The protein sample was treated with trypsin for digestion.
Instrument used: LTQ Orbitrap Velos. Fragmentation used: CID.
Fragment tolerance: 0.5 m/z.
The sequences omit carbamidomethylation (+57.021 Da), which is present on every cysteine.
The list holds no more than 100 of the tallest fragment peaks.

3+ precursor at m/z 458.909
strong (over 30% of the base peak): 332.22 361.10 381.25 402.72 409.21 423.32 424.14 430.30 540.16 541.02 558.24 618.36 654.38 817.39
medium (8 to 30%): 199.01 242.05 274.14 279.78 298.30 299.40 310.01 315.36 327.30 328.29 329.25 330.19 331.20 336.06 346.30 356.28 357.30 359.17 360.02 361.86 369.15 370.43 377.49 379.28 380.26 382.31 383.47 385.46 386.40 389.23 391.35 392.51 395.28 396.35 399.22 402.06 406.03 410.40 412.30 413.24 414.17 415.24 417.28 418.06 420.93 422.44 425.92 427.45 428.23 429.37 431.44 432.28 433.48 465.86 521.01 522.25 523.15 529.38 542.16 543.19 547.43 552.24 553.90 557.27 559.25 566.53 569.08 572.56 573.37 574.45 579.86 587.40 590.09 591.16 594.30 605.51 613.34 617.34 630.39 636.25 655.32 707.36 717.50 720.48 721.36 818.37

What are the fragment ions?
558.24,y4
654.38,b7
817.39,b8
332.22,y2
430.30,y11+++
409.21,b8++
540.16,y9++ or y4-H2O
721.36,y5
522.25,b10++
559.25,y4 13C
655.32,b7 13C
465.86,b9++
818.37,b8 13C

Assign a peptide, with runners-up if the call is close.
1) SHASASLYLLM(ox)R(+10), confident, 98%

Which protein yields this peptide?
Dedicator of cytokinesis protein 7 (DOCK7, Q96N67), residues 1570 to 1581.